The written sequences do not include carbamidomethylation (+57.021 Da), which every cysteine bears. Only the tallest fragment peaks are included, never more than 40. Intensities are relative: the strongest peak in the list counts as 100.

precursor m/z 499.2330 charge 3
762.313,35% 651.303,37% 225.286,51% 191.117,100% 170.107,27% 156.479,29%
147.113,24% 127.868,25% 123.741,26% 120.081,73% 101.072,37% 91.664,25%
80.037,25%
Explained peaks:
mz,ion
147.113,y(1)
191.117,b(3)^2
101.072,imm Q
Proposed peptide: [Gln->pyro-Glu]-QRLM[Oxidation]NAATEDGYK
Certainty: tentative
Precursor neutral mass: 1494.677 Da

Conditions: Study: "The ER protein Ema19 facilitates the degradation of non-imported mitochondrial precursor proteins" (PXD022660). Organisms in this study: Chlamydomonas reinhardtii and Saccharomyces cerevisiae. Proteolytic enzyme: trypsin. These spectra were measured on Q Exactive HF. Fragments with a clear isotope pattern were recalculated as singly charged ions.